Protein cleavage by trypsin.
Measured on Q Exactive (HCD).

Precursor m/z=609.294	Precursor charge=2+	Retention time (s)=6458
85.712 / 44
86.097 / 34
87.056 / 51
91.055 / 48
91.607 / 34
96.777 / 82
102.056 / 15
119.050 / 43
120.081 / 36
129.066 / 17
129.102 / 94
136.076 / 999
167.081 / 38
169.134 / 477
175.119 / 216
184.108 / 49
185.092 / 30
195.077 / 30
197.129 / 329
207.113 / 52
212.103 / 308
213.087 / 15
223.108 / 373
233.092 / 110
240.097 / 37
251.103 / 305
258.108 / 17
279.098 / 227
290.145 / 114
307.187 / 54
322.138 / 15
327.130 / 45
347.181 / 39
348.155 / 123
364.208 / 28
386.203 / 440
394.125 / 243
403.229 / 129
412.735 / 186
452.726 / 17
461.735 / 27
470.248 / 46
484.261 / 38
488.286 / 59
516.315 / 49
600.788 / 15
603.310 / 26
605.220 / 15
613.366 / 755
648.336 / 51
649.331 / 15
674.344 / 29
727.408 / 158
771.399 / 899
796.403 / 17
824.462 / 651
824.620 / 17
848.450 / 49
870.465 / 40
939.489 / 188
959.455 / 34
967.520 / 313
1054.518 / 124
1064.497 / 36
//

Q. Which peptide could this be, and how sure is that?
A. YDDPNPILDR [confident, 99%]

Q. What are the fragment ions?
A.
- 86.097: imm(L/I)
- 87.056: imm(N)
- 136.076: imm(Y)
- 175.119: y1
- 184.108: int(PN-CO)
- 185.092: int(DP-CO)
- 212.103: int(PN)
- 213.087: int(DP)
- 251.103: a2
- 279.098: b2
- 290.145: y2
- 307.187: y5^2
- 327.130: int(DPN)
- 364.208: y6^2
- 386.203: y3-NH3
- 394.125: b3
- 403.229: y3
- 412.735: y7^2
- 461.735: y8-NH3^2
- 470.248: y8^2
- 516.315: y4
- 605.220: b5
- 613.366: y5
- 727.408: y6
- 824.462: y7
- 939.489: y8
- 1054.518: y9

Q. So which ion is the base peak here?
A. The signal at m/z 136.076 is annotated imm(Y): the immonium ion of tyrosine.

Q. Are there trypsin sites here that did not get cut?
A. The peptide contains none.

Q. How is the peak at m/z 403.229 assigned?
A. m/z 403.229 is y3: the last 3 residues (LDR), charge 1+.

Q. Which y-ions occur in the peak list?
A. y1, y2, y3, y4, y5, y6, y7, y8 and y9.